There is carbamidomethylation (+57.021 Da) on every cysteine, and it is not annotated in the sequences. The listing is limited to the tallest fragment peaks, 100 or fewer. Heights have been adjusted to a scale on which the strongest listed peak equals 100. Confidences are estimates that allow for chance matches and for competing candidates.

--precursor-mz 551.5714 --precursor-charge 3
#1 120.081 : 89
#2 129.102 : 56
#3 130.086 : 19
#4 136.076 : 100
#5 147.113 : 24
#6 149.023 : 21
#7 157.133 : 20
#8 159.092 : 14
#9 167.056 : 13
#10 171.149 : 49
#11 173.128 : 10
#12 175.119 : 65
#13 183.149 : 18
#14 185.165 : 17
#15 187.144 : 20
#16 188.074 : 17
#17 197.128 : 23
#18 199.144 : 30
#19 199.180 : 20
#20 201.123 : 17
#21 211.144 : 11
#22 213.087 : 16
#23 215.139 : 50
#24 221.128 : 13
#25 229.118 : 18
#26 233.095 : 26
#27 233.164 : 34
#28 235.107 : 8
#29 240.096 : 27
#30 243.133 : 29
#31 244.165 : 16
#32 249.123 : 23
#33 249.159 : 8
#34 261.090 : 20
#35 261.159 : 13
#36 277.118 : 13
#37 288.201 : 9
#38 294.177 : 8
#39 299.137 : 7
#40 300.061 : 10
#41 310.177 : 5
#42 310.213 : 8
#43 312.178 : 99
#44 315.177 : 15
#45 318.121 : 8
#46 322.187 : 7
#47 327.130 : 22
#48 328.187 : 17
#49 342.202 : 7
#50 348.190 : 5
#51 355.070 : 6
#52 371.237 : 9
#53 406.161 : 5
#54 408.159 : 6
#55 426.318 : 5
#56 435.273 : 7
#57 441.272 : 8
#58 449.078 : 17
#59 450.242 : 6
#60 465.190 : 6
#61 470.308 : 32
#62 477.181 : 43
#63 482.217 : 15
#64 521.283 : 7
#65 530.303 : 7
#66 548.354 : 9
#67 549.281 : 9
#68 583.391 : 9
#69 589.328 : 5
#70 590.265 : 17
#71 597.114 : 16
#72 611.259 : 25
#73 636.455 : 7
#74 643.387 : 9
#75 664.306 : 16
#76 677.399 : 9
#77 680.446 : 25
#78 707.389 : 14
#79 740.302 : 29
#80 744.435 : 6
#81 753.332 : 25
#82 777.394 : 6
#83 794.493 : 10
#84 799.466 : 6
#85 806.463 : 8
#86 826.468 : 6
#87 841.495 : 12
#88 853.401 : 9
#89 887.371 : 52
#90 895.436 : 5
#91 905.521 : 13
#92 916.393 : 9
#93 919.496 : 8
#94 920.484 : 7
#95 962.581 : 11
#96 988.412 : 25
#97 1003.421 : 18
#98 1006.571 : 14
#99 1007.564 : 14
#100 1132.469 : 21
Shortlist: {"MEFIESYYYDHR": "very strong, 99%"}
Chemical formula: C76H101N17O23S; Explained intensity: 27%; Bonds covered: 9 of 11; From protein: Putative malic enzyme (A0A3Q0KMA4); Location: 542-553; Species: Schistosoma mansoni; Observed mass: 1651.692 Da; Order not shown by the fragments: M1-E2, Y9-D10
Ions assigned: 120.08 = immonium F | 136.08 = immonium Y | 175.12 = y1 | 233.10 = a2 | 261.09 = b2 | 312.18 = y2 | 408.16 = b3 | 590.27 = y4 | 753.33 = y5 | 916.39 = y6 | 1003.42 = y7 | 1132.47 = y8
Further peaks fit a co-eluting peptide: ITFEEFCR/2 at m/z 551.25, with 215.14 = b2 | 482.22 = y3 | 611.26 = y4 | 740.30 = y5 | 887.37 = y6 | 988.41 = y7

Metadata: The sample was sourced from Schistosoma mansoni. Sample details: material: male head; time: adult, 45 days after mouse infection; sex: male. Enzyme: trypsin.